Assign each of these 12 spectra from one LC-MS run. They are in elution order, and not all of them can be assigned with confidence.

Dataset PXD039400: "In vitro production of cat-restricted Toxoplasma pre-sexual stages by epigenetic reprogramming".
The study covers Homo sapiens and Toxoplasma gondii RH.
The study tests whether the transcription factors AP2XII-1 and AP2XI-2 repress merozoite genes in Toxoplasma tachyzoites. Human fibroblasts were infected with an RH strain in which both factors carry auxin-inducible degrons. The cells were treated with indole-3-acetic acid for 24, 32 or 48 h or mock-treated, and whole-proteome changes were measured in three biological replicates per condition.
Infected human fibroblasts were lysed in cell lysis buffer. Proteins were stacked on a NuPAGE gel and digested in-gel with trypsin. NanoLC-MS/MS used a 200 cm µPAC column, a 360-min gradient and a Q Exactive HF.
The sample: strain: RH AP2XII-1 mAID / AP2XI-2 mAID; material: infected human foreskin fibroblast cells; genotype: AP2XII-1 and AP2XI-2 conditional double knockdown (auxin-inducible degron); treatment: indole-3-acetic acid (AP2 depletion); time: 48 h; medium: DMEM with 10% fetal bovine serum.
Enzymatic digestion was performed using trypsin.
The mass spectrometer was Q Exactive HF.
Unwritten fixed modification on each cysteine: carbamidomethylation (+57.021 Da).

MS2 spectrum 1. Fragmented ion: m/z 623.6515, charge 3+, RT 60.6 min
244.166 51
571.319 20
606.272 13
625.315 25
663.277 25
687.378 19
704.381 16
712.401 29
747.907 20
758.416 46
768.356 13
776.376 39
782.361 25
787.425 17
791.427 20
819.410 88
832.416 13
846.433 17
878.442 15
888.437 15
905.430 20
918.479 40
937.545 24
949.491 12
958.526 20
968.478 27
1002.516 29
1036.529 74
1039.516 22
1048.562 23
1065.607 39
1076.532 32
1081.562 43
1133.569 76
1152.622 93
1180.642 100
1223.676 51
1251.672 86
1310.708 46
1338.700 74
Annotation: y2 +PK = 244.17 | y13++ = 712.40 | y14++ +A = 747.91 | y15++ +S = 791.43
Potential peptides:
1. DGDSADQSEGRPVVLVPK (about even)
Further peaks fit a co-eluting peptide: LGGTVDESELVK (2+, m/z 623.83): y6 = 704.38 | y7 = 819.41 | y8 = 918.48 | y11 = 1133.57

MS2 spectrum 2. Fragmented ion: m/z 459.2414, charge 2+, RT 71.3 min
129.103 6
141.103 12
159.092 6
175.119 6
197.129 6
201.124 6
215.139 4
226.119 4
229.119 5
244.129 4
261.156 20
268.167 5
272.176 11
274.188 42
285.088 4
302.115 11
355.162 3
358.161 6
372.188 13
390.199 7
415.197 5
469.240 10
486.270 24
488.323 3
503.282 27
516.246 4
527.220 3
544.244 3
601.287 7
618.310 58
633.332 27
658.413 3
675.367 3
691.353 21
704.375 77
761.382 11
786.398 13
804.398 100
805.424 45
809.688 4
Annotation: y2 +NK = 261.16 | y3 +E = 390.20 | y4 +L = 503.28 | y5 +D = 618.31 | y6 +W = 804.40 | b3 +IWD = 415.20 | y1-H2O = 129.10 | y2-NH3 = 244.13 | y3-H2O = 372.19 | y5-NH3 = 601.29 | a2 = 272.18 | int. DL-CO = 201.12 | int. DL = 229.12 | int. WD = 302.12 | int. DLE = 358.16 | int. WDLE = 544.24 | imm W = 159.09
Potential peptides:
1. IWDLENK (almost certain)

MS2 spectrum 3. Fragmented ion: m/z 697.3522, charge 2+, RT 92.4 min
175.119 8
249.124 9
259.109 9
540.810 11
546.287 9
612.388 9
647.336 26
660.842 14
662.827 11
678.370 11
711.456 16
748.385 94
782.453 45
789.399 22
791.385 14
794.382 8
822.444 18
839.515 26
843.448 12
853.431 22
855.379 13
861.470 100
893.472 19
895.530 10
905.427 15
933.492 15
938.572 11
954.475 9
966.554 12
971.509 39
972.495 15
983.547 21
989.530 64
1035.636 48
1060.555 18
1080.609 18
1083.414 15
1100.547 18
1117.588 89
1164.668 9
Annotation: y1 +R = 175.12 | y4 +EEL = 546.29 | y5 +T = 647.34 | y6 +T = 748.39 | y7 +L = 861.47 | y8 +Q = 989.53 | y10 +GA = 1117.59 | y8-NH3 = 972.50 | b2-H2O = 259.11 | a2 = 249.12
Potential peptides:
1. EFGAQLTTEELR (almost certain)
Further peaks fit a co-eluting peptide: VEEPVQVLQPVR (2+, m/z 696.90): y5 = 612.39 | y6 = 711.46 | y7 = 839.52 | y9 = 1035.64

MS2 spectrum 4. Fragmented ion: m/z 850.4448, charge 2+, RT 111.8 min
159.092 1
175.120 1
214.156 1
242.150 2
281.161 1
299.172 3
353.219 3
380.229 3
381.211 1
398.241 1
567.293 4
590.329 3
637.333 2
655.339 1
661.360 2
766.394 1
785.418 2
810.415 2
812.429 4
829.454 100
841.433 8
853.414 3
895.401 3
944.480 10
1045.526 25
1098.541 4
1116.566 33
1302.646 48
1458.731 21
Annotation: y1 +R = 175.12 | y6 = 590.33 | y7 +A = 661.36 | y9 +PA = 829.45 | y10 +D = 944.48 | y11 +T = 1045.53 | y12 +A = 1116.57 | y13 +W = 1302.65 | y15 +GV = 1458.73 | b2 +QL = 242.15 | b3 +G = 299.17 | b4 +V = 398.24 | y9-NH3 = 812.43 | b3-H2O = 281.16 | b4-H2O = 380.23 | b4-NH3 = 381.21 | b5-NH3 = 567.29 | b8-H2O = 853.41 | a2 = 214.16 | precursor-H2O++ = 841.43 | imm W = 159.09
Potential peptides:
1. QLGVWATDPAAGSGTIR (almost certain)

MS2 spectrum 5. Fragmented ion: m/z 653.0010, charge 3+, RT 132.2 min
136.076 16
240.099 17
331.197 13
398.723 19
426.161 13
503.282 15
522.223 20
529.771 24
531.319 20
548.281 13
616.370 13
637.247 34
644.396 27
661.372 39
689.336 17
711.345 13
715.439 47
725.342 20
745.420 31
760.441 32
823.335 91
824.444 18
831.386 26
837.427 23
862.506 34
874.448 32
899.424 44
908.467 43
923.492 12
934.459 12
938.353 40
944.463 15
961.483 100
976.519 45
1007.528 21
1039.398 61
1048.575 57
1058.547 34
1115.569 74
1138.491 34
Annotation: y5 = 503.28 | y6 +I = 616.37 | y7 +E = 745.42 | y8 +E = 874.45 | y9 +S = 961.48 | y10 +P = 1058.55 | y10++ = 529.77 | y11 +G = 1115.57 | y9-NH3 = 944.46 | b7-H2O = 725.34
Potential peptides:
1. GENELTVVGPSEEIDAAVK (highly likely)
Further peaks fit a co-eluting peptide: EQADFALEALAK (2+, m/z 653.34): y6 = 644.40 | y7 = 715.44 | y8 = 862.51 | y10 = 1048.58

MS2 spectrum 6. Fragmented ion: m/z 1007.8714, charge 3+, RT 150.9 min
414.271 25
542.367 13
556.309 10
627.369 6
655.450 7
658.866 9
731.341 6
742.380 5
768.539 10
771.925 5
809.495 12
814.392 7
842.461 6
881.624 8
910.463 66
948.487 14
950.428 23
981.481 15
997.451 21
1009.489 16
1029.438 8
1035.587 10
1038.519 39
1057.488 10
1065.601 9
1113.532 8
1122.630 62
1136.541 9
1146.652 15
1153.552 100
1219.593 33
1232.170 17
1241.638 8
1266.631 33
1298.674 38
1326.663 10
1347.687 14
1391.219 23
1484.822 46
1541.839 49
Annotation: y4 = 414.27 | y5 +K = 542.37 | y6 +L = 655.45 | y7 +L = 768.54 | y8 +L = 881.62 | y11++ +DQE = 627.37 | y23++ = 1232.17 | b11 = 1057.49 | b12-H2O = 1136.54 | b20-H2O++ = 997.45
Potential peptides:
1. AAVSDDGDAVRPTVVEGEDQELLLKPIGK (highly likely)

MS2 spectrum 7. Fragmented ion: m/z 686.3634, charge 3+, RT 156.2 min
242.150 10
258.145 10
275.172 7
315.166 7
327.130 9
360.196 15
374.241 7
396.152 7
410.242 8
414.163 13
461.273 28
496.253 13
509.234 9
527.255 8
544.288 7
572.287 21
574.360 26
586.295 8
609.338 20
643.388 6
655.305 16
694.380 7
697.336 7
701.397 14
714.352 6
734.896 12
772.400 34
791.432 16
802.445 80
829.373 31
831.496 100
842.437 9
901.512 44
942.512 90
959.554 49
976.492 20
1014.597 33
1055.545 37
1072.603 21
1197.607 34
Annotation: y2 +QK = 275.17 | y3 +V = 374.24 | y4 +S = 461.27 | y5 +L = 574.36 | y8 +GSL = 831.50 | y9 +Q = 959.55 | b3 +GLA = 242.15 | b6 +ACV = 572.29 | y2-NH3 = 258.15 | int. NSL = 315.17 | int. PDN = 327.13 | int. PDNS = 414.16 | int. PDNSLQ = 655.31
Potential peptides:
1. GLAACVPDNSLQGSLLSVQK (highly likely)

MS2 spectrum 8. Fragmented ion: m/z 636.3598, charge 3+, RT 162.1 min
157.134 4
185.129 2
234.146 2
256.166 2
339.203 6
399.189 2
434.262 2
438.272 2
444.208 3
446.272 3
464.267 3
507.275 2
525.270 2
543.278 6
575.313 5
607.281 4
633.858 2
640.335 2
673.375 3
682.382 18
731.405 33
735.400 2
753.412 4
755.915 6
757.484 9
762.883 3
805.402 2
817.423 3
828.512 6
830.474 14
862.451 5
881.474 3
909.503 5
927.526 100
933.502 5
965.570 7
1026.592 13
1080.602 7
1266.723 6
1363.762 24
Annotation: y4 = 446.27 | y5 +E = 575.31 | y7 +GV = 731.41 | y8 +V = 830.47 | y9 +P = 927.53 | y9++ = 464.27 | y10 +V = 1026.59 | b6 = 543.28 | b7 +P = 640.34 | b8 +I = 753.41 | b9 +Q = 881.47 | b6-H2O = 525.27 | b8-H2O = 735.40 | int. PIQ = 339.20 | int. PIQV = 438.27
Potential peptides:
1. VVDTGAPIQVPVGVETLGR (almost certain)
Further peaks fit a co-eluting peptide: ALAAAFPSVDHAPIITVSK (3+, m/z 636.69): b2 = 185.13 | y2 = 234.15 | b3 = 256.17 | y4 = 434.26 | y7 = 757.48 | y10 = 1080.60 | y13 = 1363.76

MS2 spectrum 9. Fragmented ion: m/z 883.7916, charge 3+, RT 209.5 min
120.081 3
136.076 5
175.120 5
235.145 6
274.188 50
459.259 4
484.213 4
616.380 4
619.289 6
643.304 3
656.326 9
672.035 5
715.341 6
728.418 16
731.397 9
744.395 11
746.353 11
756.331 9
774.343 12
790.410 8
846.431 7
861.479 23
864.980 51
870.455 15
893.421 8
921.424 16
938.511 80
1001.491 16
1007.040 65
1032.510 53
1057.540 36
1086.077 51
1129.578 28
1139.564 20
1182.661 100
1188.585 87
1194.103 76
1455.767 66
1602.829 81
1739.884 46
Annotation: y1 +R = 175.12 | y2 +V = 274.19 | y7 = 861.48 | y12++ = 728.42 | y14++ +CI = 864.98 | y15++ +F = 938.51 | y16++ +H = 1007.04 | y18++ +GT = 1086.08 | y20++ +SE = 1194.10 | b7 = 774.34 | b8 +F = 921.42 | b20++ = 1188.59 | b7-H2O = 756.33 | a2 = 235.15 | a8 = 893.42 | imm F = 120.08 | imm Y = 136.08
Potential peptides:
1. VYSEGTHFCIPLVERPVIYDVR (highly likely)

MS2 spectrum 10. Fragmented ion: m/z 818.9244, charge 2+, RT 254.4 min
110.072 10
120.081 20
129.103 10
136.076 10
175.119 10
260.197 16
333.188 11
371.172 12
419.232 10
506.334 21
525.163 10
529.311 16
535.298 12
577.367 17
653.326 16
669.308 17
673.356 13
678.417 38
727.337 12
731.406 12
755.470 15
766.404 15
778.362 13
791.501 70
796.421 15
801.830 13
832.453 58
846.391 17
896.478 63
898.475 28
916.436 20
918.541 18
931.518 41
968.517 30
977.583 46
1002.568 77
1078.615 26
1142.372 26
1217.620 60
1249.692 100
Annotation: y2 +LK = 260.20 | y4 +FV = 506.33 | y5 +A = 577.37 | y6 +T = 678.42 | y7 +L = 791.50 | y8 +W = 977.58 | y9 +T = 1078.62 | y11 +GN = 1249.69 | y1-H2O = 129.10 | int. TAFV = 419.23 | imm F = 120.08
Potential peptides:
1. GNSEGNTWLTAFVLK (almost certain)

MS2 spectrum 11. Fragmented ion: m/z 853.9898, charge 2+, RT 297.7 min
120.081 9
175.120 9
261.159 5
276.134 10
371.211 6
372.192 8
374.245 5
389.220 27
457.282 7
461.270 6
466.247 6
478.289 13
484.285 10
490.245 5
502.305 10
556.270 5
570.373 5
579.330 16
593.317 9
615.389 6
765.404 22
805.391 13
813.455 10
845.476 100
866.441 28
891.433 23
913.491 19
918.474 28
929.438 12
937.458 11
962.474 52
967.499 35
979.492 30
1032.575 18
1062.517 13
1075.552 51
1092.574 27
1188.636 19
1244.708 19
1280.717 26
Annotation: y1 +R = 175.12 | y3 +FR = 478.29 | y4 +D = 593.32 | y8 = 979.49 | y8++ = 490.25 | y9 +L = 1092.57 | b2 +QF = 276.13 | b3 +L = 389.22 | b4 +L = 502.31 | b5 +L = 615.39 | y3-NH3 = 461.27 | y7-NH3 = 891.43 | y8-NH3 = 962.47 | y9-NH3 = 1075.55 | y10-NH3 = 1188.64 | b3-H2O = 371.21 | b3-NH3 = 372.19 | b4-H2O = 484.29 | precursor-NH3++ = 845.48 | int. FL = 261.16 | int. FLL = 374.25 | imm F = 120.08
Potential peptides:
1. QFLLLLASVEDFRR (almost certain)

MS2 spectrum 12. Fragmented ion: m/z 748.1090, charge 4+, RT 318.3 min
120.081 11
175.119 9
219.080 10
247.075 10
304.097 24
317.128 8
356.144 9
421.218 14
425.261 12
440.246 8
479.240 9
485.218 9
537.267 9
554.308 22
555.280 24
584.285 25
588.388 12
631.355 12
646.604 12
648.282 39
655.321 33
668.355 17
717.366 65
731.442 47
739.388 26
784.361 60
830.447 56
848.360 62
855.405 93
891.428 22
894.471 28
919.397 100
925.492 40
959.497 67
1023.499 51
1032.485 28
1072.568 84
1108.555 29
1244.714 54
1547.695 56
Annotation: y1 +R = 175.12 | y3 +HL = 425.26 | y4 +E = 554.31 | y5 +Y = 717.37 | y6 +L = 830.45 | y7 +E = 959.50 | y8 +L = 1072.57 | b2 +DM = 247.08 | b3 +G = 304.10 | a2 = 219.08 | int. GMQ = 317.13
Potential peptides:
1. DMGMQIVTEETEHM[Oxidation]VGLLELYEHLR (more likely than not)
2. DMGM[Oxidation]QIVTEETEHMVGLLELYEHLR (less likely)